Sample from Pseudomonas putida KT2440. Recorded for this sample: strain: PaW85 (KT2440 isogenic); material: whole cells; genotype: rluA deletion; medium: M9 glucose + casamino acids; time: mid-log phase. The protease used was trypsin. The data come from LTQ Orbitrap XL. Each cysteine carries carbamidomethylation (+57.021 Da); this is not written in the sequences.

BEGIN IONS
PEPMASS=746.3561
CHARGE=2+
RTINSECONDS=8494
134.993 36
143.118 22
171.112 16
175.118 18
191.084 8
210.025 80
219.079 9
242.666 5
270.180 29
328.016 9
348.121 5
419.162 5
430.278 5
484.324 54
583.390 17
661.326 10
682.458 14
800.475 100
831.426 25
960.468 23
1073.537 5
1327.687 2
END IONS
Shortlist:
  SMEALEGLTANAER | firm
PTMs: none; Chemical formula: C60H102N18O24S; Monoisotopic mass: 1490.7035 Da; Precursor error: -3.9 ppm; Share of listed intensity explained: 21%; Bond coverage: 7 of 13; Protein match: Serine--tRNA ligase (serS, Q88FT2); Position in protein: 297-310; Taxon: Pseudomonas putida; Residues whose order the peaks leave open: S1-M2, G7-L8, T9-E13
Explained peaks: 175.118 = y(1), 661.326 = y(6), 831.426 = y(8), 960.468 = y(9), 219.079 = b(2), 348.121 = b(3), 419.162 = b(4), 191.084 = a(2)